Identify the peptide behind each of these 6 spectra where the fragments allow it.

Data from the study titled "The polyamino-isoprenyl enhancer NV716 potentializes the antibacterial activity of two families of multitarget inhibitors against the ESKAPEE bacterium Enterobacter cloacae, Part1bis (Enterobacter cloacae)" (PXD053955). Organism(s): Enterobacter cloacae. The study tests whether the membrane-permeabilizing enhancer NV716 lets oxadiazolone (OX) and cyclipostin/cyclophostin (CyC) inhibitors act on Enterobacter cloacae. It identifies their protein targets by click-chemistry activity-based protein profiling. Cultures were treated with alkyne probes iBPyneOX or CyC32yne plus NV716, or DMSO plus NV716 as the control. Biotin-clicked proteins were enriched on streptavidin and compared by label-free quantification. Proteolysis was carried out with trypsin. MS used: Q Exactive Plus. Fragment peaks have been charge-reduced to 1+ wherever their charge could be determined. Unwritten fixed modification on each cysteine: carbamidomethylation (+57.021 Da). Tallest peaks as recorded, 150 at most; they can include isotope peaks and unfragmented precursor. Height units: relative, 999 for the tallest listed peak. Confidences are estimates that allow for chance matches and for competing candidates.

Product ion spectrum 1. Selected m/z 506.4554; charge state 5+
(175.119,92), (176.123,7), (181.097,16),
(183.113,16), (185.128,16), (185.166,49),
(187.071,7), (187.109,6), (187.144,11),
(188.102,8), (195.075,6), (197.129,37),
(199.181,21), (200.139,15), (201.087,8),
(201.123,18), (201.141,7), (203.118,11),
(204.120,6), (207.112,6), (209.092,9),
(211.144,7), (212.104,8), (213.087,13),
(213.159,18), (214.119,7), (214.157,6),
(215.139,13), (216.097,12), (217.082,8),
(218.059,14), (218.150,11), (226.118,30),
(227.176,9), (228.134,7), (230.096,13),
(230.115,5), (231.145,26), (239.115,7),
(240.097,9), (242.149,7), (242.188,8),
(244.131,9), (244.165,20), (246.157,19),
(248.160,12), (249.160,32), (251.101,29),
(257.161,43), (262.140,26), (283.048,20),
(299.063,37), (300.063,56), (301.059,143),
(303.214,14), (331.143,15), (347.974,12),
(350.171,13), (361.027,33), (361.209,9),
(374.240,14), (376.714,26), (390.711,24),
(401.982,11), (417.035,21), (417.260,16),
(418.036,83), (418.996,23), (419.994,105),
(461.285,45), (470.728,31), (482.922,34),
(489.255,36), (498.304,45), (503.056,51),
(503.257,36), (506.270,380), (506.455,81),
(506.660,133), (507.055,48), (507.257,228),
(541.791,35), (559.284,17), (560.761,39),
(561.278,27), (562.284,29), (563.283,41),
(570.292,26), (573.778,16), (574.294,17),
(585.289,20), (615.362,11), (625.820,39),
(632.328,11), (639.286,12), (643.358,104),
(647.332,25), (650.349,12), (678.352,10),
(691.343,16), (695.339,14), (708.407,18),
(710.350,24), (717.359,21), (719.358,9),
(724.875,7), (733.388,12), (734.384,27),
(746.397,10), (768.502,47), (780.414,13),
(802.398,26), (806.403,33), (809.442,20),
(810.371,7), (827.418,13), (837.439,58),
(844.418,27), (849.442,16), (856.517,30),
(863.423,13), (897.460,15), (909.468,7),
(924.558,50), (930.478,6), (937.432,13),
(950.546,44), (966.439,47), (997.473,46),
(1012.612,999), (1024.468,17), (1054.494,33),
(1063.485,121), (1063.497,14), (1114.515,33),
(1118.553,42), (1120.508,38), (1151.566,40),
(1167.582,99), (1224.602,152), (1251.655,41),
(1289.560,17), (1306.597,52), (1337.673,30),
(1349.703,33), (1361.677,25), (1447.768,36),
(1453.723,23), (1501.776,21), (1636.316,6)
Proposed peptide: no confident match

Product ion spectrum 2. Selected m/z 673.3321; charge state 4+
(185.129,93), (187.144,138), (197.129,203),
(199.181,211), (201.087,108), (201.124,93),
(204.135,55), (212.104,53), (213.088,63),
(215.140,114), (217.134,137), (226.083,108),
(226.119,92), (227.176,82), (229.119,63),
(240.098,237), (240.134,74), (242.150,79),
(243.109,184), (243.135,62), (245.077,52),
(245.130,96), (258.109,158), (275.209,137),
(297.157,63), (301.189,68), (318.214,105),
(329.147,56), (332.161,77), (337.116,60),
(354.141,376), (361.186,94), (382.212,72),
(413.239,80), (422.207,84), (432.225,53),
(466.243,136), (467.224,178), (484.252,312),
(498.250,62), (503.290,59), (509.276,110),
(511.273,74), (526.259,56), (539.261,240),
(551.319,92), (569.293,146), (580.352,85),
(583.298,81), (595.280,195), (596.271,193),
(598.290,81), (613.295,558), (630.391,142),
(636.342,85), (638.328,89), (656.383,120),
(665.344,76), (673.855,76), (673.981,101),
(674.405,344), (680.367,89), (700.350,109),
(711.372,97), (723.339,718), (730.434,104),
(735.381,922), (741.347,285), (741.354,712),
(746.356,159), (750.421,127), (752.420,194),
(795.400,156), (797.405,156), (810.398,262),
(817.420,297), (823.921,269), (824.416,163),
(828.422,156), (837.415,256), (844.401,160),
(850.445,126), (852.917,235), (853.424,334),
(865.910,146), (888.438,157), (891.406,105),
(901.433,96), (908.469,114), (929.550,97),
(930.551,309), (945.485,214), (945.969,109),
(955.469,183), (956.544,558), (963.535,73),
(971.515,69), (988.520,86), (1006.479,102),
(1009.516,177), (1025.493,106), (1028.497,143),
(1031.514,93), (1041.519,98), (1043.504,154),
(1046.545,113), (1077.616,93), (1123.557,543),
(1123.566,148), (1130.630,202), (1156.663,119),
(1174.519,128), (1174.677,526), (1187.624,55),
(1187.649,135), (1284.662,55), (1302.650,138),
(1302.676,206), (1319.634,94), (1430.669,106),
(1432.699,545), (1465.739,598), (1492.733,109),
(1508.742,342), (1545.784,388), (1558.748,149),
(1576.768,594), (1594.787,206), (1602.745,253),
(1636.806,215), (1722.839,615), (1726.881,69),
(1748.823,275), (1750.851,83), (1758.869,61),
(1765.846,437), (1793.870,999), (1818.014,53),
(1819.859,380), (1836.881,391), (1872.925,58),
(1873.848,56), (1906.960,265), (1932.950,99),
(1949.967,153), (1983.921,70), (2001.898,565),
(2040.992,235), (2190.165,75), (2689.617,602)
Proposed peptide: no peptide assigned

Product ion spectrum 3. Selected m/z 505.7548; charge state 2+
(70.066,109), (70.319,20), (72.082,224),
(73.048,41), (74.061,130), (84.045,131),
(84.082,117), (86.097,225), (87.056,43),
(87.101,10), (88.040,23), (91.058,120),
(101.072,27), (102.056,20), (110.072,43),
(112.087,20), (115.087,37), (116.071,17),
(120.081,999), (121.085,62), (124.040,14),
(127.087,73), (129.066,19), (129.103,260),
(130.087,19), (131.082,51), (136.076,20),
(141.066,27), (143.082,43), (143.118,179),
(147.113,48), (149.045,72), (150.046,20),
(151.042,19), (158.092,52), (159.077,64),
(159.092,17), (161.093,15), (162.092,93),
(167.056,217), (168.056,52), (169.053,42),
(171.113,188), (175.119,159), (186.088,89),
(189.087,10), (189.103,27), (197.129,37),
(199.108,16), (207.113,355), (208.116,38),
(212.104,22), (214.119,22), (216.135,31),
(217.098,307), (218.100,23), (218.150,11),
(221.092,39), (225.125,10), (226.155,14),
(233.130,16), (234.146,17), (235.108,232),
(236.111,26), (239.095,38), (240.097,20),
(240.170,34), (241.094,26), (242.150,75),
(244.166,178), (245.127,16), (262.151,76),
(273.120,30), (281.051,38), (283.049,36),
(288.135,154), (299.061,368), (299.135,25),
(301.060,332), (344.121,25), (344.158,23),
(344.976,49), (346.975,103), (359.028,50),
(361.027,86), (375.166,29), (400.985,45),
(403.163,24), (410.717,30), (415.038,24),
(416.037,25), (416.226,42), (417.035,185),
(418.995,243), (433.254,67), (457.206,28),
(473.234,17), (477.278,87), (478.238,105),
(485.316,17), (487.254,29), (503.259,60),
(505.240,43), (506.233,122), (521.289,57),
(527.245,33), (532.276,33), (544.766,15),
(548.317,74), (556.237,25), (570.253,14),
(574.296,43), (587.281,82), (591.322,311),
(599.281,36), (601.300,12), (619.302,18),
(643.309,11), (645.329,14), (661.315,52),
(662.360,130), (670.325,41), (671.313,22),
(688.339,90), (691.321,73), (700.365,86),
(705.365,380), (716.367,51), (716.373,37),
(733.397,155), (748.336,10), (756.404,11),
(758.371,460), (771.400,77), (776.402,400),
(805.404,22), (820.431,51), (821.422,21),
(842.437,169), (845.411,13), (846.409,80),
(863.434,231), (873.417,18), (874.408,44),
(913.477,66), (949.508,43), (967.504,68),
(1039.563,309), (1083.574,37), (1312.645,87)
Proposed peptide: FSANASK(carb)SR 90%
Fragment matches:
175.119,y1
262.151,y2
433.254,y3
591.322,y5
705.365,y6
776.402,y7
863.434,y8
235.108,b2
158.092,y1-NH3
245.127,y2-NH3
416.226,y3-NH3
503.259,y4-NH3
574.296,y5-NH3
688.339,y6-NH3
846.409,y8-NH3
217.098,b2-H2O
288.135,b3-H2O
403.163,b4-NH3
207.113,a2
273.120,int SAN
344.158,int SANA
87.056,immonium N
112.087,immonium R-NH3
120.081,immonium F
121.085,immonium F iso1
208.116,a2 iso1
218.100,b2-H2O iso1
236.111,b2 iso1

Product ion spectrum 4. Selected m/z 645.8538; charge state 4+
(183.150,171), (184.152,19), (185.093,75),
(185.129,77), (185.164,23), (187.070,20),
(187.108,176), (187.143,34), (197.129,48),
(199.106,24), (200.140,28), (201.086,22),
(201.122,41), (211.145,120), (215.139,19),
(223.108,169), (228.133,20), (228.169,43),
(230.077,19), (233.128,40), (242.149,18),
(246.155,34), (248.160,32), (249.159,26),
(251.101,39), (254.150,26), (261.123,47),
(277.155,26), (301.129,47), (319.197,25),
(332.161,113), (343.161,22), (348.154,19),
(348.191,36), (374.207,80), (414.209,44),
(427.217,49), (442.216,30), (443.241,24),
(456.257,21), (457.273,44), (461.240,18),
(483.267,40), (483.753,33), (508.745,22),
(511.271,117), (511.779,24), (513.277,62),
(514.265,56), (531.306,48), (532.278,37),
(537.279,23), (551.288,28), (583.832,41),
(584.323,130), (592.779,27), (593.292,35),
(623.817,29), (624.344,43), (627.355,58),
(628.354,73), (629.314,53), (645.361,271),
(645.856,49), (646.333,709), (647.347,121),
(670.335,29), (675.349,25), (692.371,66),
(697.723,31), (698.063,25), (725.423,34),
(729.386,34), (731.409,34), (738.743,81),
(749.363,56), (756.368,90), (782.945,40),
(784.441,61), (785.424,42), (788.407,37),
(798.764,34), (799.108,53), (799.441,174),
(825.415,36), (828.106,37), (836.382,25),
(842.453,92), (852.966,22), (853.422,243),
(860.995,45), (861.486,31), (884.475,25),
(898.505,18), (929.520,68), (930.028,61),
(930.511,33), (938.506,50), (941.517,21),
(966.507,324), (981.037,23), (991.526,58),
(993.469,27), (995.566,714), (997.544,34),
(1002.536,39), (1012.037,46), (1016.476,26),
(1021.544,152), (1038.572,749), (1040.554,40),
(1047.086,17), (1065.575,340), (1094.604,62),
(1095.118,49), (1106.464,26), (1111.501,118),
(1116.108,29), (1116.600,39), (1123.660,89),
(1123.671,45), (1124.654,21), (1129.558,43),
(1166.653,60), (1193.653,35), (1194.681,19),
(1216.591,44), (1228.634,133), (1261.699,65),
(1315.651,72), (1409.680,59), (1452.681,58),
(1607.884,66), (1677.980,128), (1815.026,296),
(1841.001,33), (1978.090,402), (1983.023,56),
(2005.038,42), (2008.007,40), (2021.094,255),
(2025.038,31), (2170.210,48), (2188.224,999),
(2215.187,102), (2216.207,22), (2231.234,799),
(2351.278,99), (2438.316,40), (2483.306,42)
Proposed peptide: none found

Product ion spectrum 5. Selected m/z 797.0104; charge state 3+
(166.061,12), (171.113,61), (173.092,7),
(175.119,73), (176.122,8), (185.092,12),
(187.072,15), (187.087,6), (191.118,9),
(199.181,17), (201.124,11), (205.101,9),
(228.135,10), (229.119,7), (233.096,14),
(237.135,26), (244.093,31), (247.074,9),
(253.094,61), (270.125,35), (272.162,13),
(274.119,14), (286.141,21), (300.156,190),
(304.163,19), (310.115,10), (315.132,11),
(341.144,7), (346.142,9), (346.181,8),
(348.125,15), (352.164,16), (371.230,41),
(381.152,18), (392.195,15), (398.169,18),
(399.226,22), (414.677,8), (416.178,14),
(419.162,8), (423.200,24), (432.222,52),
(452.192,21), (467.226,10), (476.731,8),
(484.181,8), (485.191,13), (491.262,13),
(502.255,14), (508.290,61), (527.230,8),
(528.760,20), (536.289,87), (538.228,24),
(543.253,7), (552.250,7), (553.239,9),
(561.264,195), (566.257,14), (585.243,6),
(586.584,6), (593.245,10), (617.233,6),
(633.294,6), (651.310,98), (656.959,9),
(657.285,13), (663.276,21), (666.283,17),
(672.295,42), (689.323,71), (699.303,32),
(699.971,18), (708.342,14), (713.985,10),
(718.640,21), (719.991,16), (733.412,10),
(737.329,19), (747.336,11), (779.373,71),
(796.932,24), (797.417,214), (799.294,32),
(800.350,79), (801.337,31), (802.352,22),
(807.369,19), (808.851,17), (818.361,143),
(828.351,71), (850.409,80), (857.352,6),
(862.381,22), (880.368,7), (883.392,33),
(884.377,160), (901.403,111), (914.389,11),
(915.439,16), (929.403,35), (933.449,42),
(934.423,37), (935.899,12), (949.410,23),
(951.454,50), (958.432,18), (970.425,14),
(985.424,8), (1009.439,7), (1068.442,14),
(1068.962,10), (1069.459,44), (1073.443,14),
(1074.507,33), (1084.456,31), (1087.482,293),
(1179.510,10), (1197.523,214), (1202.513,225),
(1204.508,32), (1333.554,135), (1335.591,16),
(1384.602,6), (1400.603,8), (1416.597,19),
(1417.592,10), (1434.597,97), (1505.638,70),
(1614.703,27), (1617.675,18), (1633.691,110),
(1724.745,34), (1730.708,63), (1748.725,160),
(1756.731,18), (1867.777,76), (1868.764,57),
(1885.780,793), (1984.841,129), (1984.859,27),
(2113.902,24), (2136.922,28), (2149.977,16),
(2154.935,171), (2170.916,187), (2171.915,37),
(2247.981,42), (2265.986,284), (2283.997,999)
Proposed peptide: no confident match

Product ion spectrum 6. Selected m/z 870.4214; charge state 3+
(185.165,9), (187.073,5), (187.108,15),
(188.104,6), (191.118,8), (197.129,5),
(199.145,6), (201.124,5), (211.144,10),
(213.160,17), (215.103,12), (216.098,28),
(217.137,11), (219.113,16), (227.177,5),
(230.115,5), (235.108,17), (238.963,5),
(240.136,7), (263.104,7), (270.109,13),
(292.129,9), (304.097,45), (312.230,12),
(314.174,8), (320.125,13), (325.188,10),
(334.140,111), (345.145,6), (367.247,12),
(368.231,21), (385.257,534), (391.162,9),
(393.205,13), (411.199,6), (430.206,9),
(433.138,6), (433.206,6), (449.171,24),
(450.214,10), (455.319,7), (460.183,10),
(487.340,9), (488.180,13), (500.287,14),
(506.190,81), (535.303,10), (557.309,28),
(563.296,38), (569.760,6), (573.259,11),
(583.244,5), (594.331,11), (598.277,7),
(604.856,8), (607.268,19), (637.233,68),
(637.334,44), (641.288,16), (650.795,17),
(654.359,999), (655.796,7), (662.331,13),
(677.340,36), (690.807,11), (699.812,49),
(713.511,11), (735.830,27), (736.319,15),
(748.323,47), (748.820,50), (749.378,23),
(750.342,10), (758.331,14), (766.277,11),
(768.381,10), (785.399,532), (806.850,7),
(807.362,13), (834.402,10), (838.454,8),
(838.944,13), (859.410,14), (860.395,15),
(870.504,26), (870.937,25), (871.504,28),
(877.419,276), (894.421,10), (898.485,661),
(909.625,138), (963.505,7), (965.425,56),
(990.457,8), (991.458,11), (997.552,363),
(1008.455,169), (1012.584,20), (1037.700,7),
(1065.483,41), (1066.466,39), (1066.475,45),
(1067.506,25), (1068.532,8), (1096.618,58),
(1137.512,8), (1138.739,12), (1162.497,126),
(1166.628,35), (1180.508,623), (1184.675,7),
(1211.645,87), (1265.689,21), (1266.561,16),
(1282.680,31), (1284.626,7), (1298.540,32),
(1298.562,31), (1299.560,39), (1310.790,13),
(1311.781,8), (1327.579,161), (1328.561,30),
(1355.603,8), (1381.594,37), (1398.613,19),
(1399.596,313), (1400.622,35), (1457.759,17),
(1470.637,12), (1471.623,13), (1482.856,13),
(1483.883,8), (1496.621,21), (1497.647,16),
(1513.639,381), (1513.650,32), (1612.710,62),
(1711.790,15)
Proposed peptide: (carb)-ATPHINAEMGDFADVVLMPGDPLR 50% / anything else 50%
Fragment matches:
385.257,y3
500.287,y4
557.309,y5
654.359,y6
785.399,y7
393.205,y7^2
898.485,y8
997.552,y9
1096.618,y10
1211.645,y11
1282.680,y12
216.098,b2
450.214,b4
563.296,b5
677.340,b6
877.419,b8
1008.455,b9
1065.483,b10
1180.508,b11
1327.579,b12
1398.613,b13
699.812,b13^2
1513.639,b14
1612.710,b15
1711.790,b16
367.247,y3-H2O
368.231,y3-NH3
637.334,y6-NH3
768.381,y7-NH3
859.410,b8-H2O
860.395,b8-NH3
430.206,b8-H2O^2
990.457,b9-H2O
1162.497,b11-H2O
1381.594,b13-NH3
690.807,b13-H2O^2
1496.621,b14-NH3
748.323,b14-H2O^2
188.104,a2
535.303,a5
185.165,int VL-CO
187.073,int AD
187.108,int DV-CO
191.118,int FA-CO
199.145,int VV
211.144,int PL
213.160,int VL
215.103,int DV
219.113,int FA
235.108,int DF-CO
263.104,int DF
270.109,int PGD
304.097,int MGD
312.230,int VVL
314.174,int DVV
320.125,int GDF
334.140,int DFA
391.162,int GDFA
433.138,int EMGD
449.171,int DFAD
662.331,int PHINAE
748.820,b14-H2O^2 iso1